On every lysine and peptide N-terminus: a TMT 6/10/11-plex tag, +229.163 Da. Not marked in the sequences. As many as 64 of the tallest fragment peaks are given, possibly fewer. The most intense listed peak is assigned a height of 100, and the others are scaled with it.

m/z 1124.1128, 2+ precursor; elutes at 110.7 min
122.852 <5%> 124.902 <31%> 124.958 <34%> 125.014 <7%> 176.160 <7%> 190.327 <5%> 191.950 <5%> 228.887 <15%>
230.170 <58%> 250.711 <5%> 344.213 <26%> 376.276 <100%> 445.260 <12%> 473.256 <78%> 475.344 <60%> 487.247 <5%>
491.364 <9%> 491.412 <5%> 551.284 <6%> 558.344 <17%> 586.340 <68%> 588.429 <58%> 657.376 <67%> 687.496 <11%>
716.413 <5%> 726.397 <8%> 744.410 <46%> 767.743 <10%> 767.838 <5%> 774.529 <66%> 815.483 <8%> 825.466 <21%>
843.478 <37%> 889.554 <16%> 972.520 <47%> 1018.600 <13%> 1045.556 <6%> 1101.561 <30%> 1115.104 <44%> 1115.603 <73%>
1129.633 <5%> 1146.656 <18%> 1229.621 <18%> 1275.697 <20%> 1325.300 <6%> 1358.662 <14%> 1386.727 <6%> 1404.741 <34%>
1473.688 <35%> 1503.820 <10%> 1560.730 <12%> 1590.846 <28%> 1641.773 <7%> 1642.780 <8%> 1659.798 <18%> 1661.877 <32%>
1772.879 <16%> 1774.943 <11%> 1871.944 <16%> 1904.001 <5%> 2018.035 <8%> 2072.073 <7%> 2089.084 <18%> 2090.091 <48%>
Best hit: NEIASVEEQEDSVIVK
Reliability: 0.99
Modifications: only the fixed ones | Chemical formula: C91[13C]8H165N21[15N]2O35 | Source protein: Large ribosomal subunit protein bL17 (rplQ, A0A0D6U9Y8) | Species: Lacticaseibacillus rhamnosus | Residues whose order the peaks leave open: none
Fragment ions:
122.852 <5%>[unassigned] 124.902 <31%>[unassigned] 124.958 <34%>[unassigned] 125.014 <7%>[unassigned] 176.160 <7%>[unassigned] 190.327 <5%>[unassigned] 191.950 <5%>[unassigned] 228.887 <15%>[unassigned]
230.170 <58%>[whole tag] 250.711 <5%>[unassigned] 344.213 <26%>[b1] 376.276 <100%>[y1] 445.260 <12%>[a2] 473.256 <78%>[b2] 475.344 <60%>[y2] 487.247 <5%>[unassigned]
491.364 <9%>[unassigned] 491.412 <5%>[unassigned] 551.284 <6%>[unassigned] 558.344 <17%>[a3] 586.340 <68%>[b3] 588.429 <58%>[y3] 657.376 <67%>[b4] 687.496 <11%>[y4]
716.413 <5%>[a5] 726.397 <8%>[b5-H2O] 744.410 <46%>[b5] 767.743 <10%>[unassigned] 767.838 <5%>[unassigned] 774.529 <66%>[y5] 815.483 <8%>[a6] 825.466 <21%>[b6-H2O]
843.478 <37%>[b6] 889.554 <16%>[y6] 972.520 <47%>[b7] 1018.600 <13%>[y7] 1045.556 <6%>[unassigned] 1101.561 <30%>[b8] 1115.104 <44%>[prec-H2O^2] 1115.603 <73%>[prec-NH3^2]
1129.633 <5%>[y8-NH3] 1146.656 <18%>[y8] 1229.621 <18%>[b9] 1275.697 <20%>[y9] 1325.300 <6%>[unassigned] 1358.662 <14%>[b10] 1386.727 <6%>[y10-H2O] 1404.741 <34%>[y10]
1473.688 <35%>[b11] 1503.820 <10%>[y11] 1560.730 <12%>[b12] 1590.846 <28%>[y12] 1641.773 <7%>[b13-H2O] 1642.780 <8%>[b13-H2O+i] 1659.798 <18%>[b13] 1661.877 <32%>[y13]
1772.879 <16%>[b14] 1774.943 <11%>[unassigned] 1871.944 <16%>[b15] 1904.001 <5%>[y15] 2018.035 <8%>[unassigned] 2072.073 <7%>[unassigned] 2089.084 <18%>[unassigned] 2090.091 <48%>[unassigned]

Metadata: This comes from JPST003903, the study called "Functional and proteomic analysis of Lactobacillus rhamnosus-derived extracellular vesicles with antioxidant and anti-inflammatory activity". Biological source: Lacticaseibacillus rhamnosus. Conditions of this sample: strain: BS-Pro-8 (KCTC 15876BP); material: bacterial vesicles (extracellular vesicles and cell-derived vesicles, pooled); method: TMT 6-plex, nano-LC C18, Orbitrap Exploris 480; tmt channels: extracellular vesicles and cell-derived vesicles. The digest was prepared with trypsin. Peptide fragmentation: HCD.